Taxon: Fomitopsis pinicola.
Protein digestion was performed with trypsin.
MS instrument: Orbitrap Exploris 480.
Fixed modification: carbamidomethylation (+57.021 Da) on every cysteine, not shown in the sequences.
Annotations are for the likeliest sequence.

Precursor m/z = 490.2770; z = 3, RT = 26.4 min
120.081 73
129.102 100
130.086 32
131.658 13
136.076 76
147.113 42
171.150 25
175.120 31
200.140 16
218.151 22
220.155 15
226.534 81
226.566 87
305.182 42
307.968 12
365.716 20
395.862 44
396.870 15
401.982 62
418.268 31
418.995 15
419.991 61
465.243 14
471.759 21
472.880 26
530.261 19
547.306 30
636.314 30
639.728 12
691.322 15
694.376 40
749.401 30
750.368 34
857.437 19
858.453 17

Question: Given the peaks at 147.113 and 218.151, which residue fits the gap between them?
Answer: A gap of 71.038 fits alanine (A), residue mass 71.037.

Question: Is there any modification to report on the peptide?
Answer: Negative.

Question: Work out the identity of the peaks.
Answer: {"y1 +K": 147.113, "y2 +A": 218.151, "y3 +S": 305.182, "y4 +I": 418.268, "y5 +E": 547.306, "y6 +F": 694.376, "y7 +Y": 857.437, "b2++ +KK": 129.102, "y1-NH3": 130.086, "y2-H2O": 200.140, "F immonium": 120.081, "Y immonium": 136.076}

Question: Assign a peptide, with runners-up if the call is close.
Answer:
1. KKNIQYFEISAK, secure, 99%

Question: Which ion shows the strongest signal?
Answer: The peak at m/z 129.102 is b2++: the first 2 residues (KK), charge 2+.